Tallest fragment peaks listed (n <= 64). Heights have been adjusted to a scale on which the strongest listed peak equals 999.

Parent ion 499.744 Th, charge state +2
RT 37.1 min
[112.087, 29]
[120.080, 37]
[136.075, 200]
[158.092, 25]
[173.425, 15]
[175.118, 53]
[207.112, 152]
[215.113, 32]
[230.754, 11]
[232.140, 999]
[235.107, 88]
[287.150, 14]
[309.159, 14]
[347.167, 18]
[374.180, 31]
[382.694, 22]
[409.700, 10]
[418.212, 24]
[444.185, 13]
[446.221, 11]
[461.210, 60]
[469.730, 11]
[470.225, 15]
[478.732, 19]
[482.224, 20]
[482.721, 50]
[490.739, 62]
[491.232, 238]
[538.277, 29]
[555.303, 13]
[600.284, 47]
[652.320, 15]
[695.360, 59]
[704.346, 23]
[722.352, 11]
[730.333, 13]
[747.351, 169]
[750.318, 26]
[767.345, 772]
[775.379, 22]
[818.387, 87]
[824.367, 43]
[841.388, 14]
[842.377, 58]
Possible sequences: {"YAFRNDGR": "99%"}
Modifications: none | Chemical formula: C43H63N15O13 | Theoretical neutral mass: 997.4730 Da | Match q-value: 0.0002 | Measured neutral mass: 997.473 Da
Peak annotations:
  175.118 y1+
  232.140 y2+
  347.167 y3+
  461.210 y4+
  309.159 y5++
  382.694 y6++
  418.212 y7++
  235.107 b2+
  538.277 b4+
  652.320 b5+
  767.345 b6+
  824.367 b7+
  158.092 y1-NH3+
  215.113 y2-NH3+
  444.185 y4-NH3+
  600.284 y5-NH3+
  747.351 y6-NH3+
  374.180 y6-NH3++
  818.387 y7-NH3+
  409.700 y7-NH3++
  750.318 b6-NH3+
  207.112 a2+
  490.739 precursor-H2O++
  491.232 precursor-NH3++
  112.087 immonium R-NH3
  120.080 immonium F
  136.075 immonium Y

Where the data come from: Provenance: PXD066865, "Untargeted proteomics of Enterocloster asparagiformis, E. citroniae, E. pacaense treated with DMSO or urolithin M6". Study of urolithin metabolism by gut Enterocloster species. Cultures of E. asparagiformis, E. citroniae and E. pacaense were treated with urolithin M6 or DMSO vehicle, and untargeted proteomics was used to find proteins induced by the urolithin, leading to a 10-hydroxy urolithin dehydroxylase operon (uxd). Experimental condition: material: cell lysate; treatment: vehicle (DMSO); time: 4 h. Digestion: trypsin. Acquisition instrument: Orbitrap Fusion.